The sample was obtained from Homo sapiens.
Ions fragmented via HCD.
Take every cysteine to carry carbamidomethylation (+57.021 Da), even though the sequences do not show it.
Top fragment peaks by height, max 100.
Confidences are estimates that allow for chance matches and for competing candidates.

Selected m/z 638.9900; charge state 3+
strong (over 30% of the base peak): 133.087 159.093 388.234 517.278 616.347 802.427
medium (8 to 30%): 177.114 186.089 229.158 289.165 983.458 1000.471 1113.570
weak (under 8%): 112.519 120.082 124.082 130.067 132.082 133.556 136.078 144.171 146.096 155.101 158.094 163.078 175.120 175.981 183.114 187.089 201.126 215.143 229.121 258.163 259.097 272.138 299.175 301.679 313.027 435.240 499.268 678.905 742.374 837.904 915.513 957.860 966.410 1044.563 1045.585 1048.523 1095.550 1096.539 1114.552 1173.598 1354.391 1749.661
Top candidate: ANLETNVEELWVEVGGR (prob. 90%)
Modifications: none | Formula: C83H131N23O29 | Matched intensity: 69% | Source protein: Protein patched homolog 1 (PTCH1, Q13635) | Protein positions: 119-135 | Stretches of unproven order: A1-N2, E4-V7
Peak labels: 158.094 a2; 159.093 immonium W; 175.120 y1; 186.089 b2; 201.126 VE-CO internal; 229.121 VE internal; 259.097 EE internal; 272.138 y3-NH3; 289.165 y3; 299.175 b3; 388.234 y4; 499.268 y5-H2O; 517.278 y5; 616.347 y6; 742.374 b7; 802.427 y7; 915.513 y8; 1000.471 b9; 1044.563 y9; 1095.550 b10-H2O; 1096.539 b10-NH3; 1173.598 y10